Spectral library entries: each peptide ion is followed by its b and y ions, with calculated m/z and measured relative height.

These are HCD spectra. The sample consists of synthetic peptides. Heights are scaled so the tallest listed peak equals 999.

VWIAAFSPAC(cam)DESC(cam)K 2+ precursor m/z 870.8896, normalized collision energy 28
286.155 999 b2
307.143 30 y2
394.175 60 y3
399.239 310 b3
470.276 180 b4
483.686 20 y8^2+
523.218 70 y4
527.202 30 y9^2+
541.313 180 b5
638.245 50 y5
671.774 10 y12^2+
688.382 100 b6
728.316 40 y13^2+
775.414 60 b7
798.276 80 y6
869.313 50 y7
966.366 879 y8
1053.398 769 y9
1200.466 589 y10
1271.503 410 y11
1342.540 519 y12
1455.624 200 y13

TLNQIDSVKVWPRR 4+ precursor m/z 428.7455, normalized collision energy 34
175.119 210 y1
215.139 170 b2
307.680 50 y4^2+
329.182 30 b3
343.210 70 y8^3+
357.214 120 y5^2+
381.552 50 y9^3+
419.247 50 y10^3+
421.261 150 y6^2+
428.273 999 y3
470.796 60 y7^2+
514.312 619 y8^2+
570.325 30 b5
571.825 759 y9^2+
614.352 100 y4
628.367 609 y10^2+
692.396 60 y11^2+
713.421 70 y5
749.418 60 y12^2+

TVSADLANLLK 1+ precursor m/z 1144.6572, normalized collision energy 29
201.123 90 b2
260.197 100 y2
474.219 150 b5
487.324 549 y4
558.361 390 y5
658.341 140 b7
671.445 549 y6
772.384 310 b8
857.509 200 y8
885.468 999 b9
944.541 300 y9
998.552 120 b10

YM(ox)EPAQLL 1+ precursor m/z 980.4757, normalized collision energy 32
132.102 210 y1
245.186 80 y2
311.106 979 b2
373.245 190 y3
440.149 999 b3
537.201 150 b4
541.334 769 y5
608.238 190 b5
670.377 70 y6
736.297 190 b6
849.381 100 b7

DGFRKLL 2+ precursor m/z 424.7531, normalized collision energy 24
132.102 100 y1
173.056 20 b2
245.186 80 y2
338.729 30 y5^2+
359.206 500 b6^2+
367.240 999 y6^2+
373.281 10 y3
476.225 20 b4
529.382 30 y4
604.320 150 b5
676.450 30 y5
717.404 110 b6

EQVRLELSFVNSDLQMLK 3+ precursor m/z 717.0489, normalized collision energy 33
147.113 190 y1
258.108 50 b2
260.197 150 y2
357.177 80 b3
378.206 20 b6^2+
391.237 230 y3
434.748 40 b7^2+
478.264 80 b8^2+
513.278 20 b4
519.296 150 y4
551.798 20 b9^2+
626.362 40 b5
632.380 270 y5
747.407 190 y6
755.405 260 b6
834.439 400 y7
868.489 210 b7
896.985 20 y15^2+
946.519 50 y16^2+
948.482 999 y8
955.521 589 b8
1047.550 250 y9
1102.589 669 b9
1194.619 60 y10
1201.658 110 b10

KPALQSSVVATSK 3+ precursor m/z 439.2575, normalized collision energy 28
147.113 60 y1
226.155 40 b2
234.145 170 y2
253.153 100 y5^2+
269.671 110 b5^2+
297.192 70 b3
302.687 20 y6^2+
313.187 30 b6^2+
335.193 270 y3
356.703 10 b7^2+
406.230 549 y4
410.276 230 b4
505.298 999 y5
538.335 180 b5
604.366 380 y6
625.367 110 b6
691.398 170 y7
712.399 260 b7
778.430 180 y8
811.467 180 b8

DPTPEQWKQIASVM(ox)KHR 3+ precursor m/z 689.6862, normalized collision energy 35
175.119 688 y1
213.087 999 b2
294.158 44 y4^2+
312.178 433 y2
314.135 888 b3
387.208 89 y6^2+
422.727 78 y7^2+
440.273 266 y3
479.269 33 y8^2+
543.298 44 y9^2+
555.764 33 b9^2+
587.308 289 y4
607.345 133 y10^2+
668.289 33 b6
686.377 222 y5
700.385 166 y11^2+
764.414 155 y12^2+
773.409 566 y6
828.936 133 y13^2+
844.446 755 y7
854.368 89 b7
877.462 843 y14^2+
927.986 155 y15^2+
957.530 366 y8
1085.588 355 y9
1110.521 44 b9
1213.683 144 y10
1399.763 78 y11

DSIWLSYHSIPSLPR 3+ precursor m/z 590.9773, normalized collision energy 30
175.119 50 y1
203.066 110 b2
272.172 210 y2
285.174 170 y5^2+
316.150 80 b3
385.256 20 y3
453.761 180 y8^2+
472.288 80 y4
502.230 80 b4
535.293 50 y9^2+
569.341 999 y5
578.809 280 y10^2+
635.351 430 y11^2+
682.425 110 y6
728.391 759 y12^2+
769.457 270 y7
784.933 120 y13^2+
906.516 150 y8
1069.579 30 y9
1089.500 60 b9
1156.611 70 y10

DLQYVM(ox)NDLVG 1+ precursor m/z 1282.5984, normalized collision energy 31
229.118 180 b2
357.177 999 b3
520.240 869 b4
619.309 430 b5
766.344 150 b6
880.387 70 b7
995.414 180 b8
1108.498 70 b9

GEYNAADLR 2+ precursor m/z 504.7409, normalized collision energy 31
175.119 110 y1
187.071 330 b2
288.203 999 y2
330.177 10 y6^2+
350.135 60 b3
403.230 260 y3
411.709 70 y7^2+
464.178 20 b4
474.267 509 y4
535.215 60 b5
545.304 789 y5
659.347 919 y6
822.410 709 y7

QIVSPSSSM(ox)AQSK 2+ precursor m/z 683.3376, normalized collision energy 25
147.113 30 y1
234.145 70 y2
242.150 529 b2
341.218 270 b3
362.203 30 y3
428.250 160 b4
433.241 30 y4
469.716 609 y9^2+
513.232 430 y10^2+
562.766 50 y11^2+
580.276 20 y5
619.308 20 y12^2+
667.308 70 y6
754.340 80 y7
841.372 90 y8
938.425 999 y9
1025.457 699 y10
1124.525 669 y11
1219.562 10 b12
1237.609 10 y12

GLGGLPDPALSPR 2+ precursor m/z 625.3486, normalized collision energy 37
171.113 50 b2
175.119 10 y1
228.134 40 b3
272.172 30 y2
285.156 170 b4
320.692 90 y6^2+
359.204 40 y3
398.240 10 b5
426.732 20 y8^2+
472.288 30 y4
543.325 20 y5
640.378 999 y6
755.405 30 y7
852.457 380 y8
1022.563 10 y10
1079.584 40 y11